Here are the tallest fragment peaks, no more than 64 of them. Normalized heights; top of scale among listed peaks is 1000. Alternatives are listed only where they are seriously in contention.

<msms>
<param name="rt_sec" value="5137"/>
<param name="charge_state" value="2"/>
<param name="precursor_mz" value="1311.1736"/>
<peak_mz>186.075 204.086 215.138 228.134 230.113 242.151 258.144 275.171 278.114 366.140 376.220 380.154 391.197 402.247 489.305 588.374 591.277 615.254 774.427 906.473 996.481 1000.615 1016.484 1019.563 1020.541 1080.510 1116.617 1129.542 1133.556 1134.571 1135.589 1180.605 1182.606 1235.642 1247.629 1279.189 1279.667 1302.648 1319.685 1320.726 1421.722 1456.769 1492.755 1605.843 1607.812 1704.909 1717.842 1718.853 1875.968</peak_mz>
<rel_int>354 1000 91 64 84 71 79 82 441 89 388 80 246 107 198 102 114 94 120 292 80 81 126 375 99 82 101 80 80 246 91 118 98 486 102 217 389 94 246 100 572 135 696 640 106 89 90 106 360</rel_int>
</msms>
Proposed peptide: YNIAELSINM(+15.99)HGFDLLADVLTQK (almost certain)
Calculated monoisotopic mass: 2620.3207 Da
Explained intensity: 22%
Backbone bonds with an ion: 11 of 22
Source protein: Vitellogenin domain-containing protein (DPMN_192633, A0A9D4BFA6)
Taxon: Dreissena polymorpha
Order not shown by the fragments: Y1-N2, A4-E5, L6-I8, N9-M10, H11-D14, A17-D18, Q22-K23
Fragment matches: b2 (278.114) | y3 (376.220) | b3 (391.197) | y4 (489.305) | y13 (1456.769) | y7 (774.427) | b5 (591.277) | y15 iso1 (1718.853) | y5 (588.374) | precursor-NH3++ (1302.648) | y15 (1717.842) | y2 (275.171) | y9 (1000.615) | y2-NH3 (258.144)

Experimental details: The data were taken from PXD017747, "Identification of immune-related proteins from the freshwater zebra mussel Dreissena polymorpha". organism=Dreissena polymorpha. Peptides were produced with trypsin as the protease. The measurements were made on Q Exactive HF.